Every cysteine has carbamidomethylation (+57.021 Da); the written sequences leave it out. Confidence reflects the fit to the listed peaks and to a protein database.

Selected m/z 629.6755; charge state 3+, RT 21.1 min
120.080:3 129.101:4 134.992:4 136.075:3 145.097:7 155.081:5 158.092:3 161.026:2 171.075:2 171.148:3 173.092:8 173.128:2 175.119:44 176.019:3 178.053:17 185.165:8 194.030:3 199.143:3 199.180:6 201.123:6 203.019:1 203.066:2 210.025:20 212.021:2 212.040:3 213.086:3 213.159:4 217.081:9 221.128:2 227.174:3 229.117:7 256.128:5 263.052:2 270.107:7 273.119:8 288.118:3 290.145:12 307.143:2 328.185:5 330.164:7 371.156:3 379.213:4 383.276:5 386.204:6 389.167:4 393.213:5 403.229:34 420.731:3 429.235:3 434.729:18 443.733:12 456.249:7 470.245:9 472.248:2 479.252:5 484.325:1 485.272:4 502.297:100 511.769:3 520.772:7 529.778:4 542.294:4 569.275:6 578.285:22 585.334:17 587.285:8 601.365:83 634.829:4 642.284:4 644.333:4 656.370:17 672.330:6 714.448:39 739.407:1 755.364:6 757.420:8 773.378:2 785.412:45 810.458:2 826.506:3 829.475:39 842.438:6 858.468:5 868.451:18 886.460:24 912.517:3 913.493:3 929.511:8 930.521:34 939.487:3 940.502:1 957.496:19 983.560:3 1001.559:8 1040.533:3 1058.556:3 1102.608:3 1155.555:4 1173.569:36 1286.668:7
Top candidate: ILRSDAETATDLVVLDR
Assignment confidence: 0.99
PTMs: none; Precursor mass error: -3.3 ppm; Share of listed intensity explained: 83%; Backbone bonds with an ion: 14 of 16; Protein match: Endoribonuclease Dicer (Dicer1, Q8R418); Position in protein: 229-245; Taxon: Mus musculus; Measured neutral mass: 1886.005 Da; Stretches of unproven order: S4-D5
Peaks accounted for:
y4	502.297
y5	601.365
b7	785.412
y1	175.119
y7	829.475
y6	714.448
b11	1173.569
y8	930.521
y3	403.229
b8	886.460
b11-H2O^2	578.285
b9	957.496
b8-H2O^2	434.729
b8-H2O	868.451
b6	656.370
b5	585.334
b8^2	443.733
y2	290.145
int(TD)	217.081
b9-H2O^2	470.245
int(TA)	173.092
int(LV-CO)	185.165
b11^2	587.285
a7	757.420
y2-NH3	273.119
y9	1001.559
int(TDL)	330.164
int(TA-CO)	145.097
int(DL)	229.117
int(ATD-H2O)	270.107
b10-H2O^2	520.772
y3-NH3	386.204
int(DL-CO)	201.123
a2	199.180
a8	858.468
b9^2	479.252
int(DLV)	328.185
int(TA-H2O)	155.081
b7^2	393.213
b3	383.276
b11-H2O	1155.555
int(LV)	213.159
b10^2	529.778
y4-NH3	485.272
b12-H2O^2	634.829
int(TATD)	389.167
b2	227.174
int(VV)	199.143
int(ATD)	288.118
y10	1102.608
int(VV-CO)	171.148
y8-NH3	913.493
int(TDLV)	429.235
y8-H2O	912.517
b9-H2O	939.487
b10-H2O	1040.533
y1-NH3	158.092
int(LRSD)	472.248
int(SD)	203.066

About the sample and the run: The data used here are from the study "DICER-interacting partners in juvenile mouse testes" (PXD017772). Sample: Mus musculus. Recorded for this sample: material: testis lysate; time: 17-18 days postpartum; treatment: anti-DICER immunoprecipitation; extract: immunoprecipitate, on-bead trypsin digest. The protease here was trypsin. Instrument: Q Exactive HF-X; fragmentation: HCD.